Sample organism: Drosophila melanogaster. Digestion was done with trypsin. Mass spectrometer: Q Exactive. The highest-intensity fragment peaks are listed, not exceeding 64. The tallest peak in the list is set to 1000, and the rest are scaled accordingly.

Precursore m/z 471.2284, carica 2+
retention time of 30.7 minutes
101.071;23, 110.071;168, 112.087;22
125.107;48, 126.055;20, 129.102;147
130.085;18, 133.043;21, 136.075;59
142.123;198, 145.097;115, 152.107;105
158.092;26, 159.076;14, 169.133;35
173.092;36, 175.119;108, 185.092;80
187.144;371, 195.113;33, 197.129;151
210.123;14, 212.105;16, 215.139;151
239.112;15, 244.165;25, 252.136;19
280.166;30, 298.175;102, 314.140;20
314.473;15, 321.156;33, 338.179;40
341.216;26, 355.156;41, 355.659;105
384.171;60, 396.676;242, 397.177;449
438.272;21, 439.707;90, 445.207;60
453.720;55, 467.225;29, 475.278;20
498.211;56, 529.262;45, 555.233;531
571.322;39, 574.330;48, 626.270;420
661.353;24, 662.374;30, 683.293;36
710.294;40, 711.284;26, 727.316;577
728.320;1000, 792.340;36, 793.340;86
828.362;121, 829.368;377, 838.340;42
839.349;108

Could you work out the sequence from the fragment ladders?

Converting the precursor at m/z 471.2284 (2+) to neutral mass gives 940.442 Da.

Start at 19.018 (water plus a proton) and follow the y series from the C-terminus:
y1 175.119: +156.101 = R
y2 338.179: +163.060 = Y
y3 498.211: +160.032 = C(+57.02)
y4 555.233: +57.022 = G
y5 626.270: +71.037 = A
y6 727.316: +101.046 = T
y7 828.362: +101.046 = T
Gap between the last y ion and the whole peptide (MH+): 113.09 = L/I

The matched peptide is LTTAGC(+57.02)YR, calculated mass 940.444 Da. Note that the steps do not separate L from I.

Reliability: almost certain, 99%
Fragment annotation:
* 112.09 = imm(R-NH3)
* 133.04 = imm(C(cam))
* 136.08 = imm(Y)
* 158.09 = y1-NH3
* 175.12 = y1
* 187.14 = a2
* 197.13 = b2-H2O
* 215.14 = b2
* 298.18 = b3-H2O
* 321.16 = y2-NH3
* 338.18 = y2
* 355.16 = y6-H2O^2+
* 498.21 = y3
* 555.23 = y4
* 626.27 = y5
* 710.29 = y6-NH3
* 727.32 = y6
* 828.36 = y7